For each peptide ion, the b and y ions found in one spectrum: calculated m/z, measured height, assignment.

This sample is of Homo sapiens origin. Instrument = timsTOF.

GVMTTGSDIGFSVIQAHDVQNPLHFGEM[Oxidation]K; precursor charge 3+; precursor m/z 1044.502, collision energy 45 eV
288.138 42 b3
389.185 31 b4
547.254 26 b6
634.286 40 b7
749.313 11 b8
862.398 11 b9
940.460 42 y16++
974.476 31 y8
1033.510 27 y18++
1088.519 18 y9
1135.555 27 y20++
1192.097 47 y21++
1216.578 34 y10
1249.610 40 y22++
1252.588 11 b13
1321.637 100 y24++
1372.161 21 y25++
1638.769 30 y14

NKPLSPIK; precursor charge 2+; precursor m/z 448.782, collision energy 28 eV
340.198 17 b3
357.250 22 y3
444.282 26 y4
453.282 17 b4
540.314 16 b5
557.366 18 y5
637.367 4 b6
654.419 100 y6
782.513 8 y7

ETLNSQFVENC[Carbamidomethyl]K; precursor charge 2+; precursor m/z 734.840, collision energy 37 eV
344.182 74 b3
421.186 82 y3
458.225 75 b4
550.229 69 y4
649.297 14 y5
673.315 56 b6
796.366 100 y6
820.384 62 b7
919.452 57 b8
924.424 53 y7
1011.456 25 y8
1125.499 68 y9

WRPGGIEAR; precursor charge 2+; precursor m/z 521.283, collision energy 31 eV
246.156 38 y2
343.188 29 b2
545.304 15 y5
602.326 40 y6
667.367 5 b6
699.378 100 y7
796.410 26 b7
855.480 37 y8
867.447 22 b8

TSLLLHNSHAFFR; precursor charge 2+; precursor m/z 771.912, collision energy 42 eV
415.255 100 b4
540.293 72 y4
677.352 58 y5
764.384 39 y6
1003.532 41 b9
1015.486 82 y8
1128.570 70 y9
1241.654 51 y10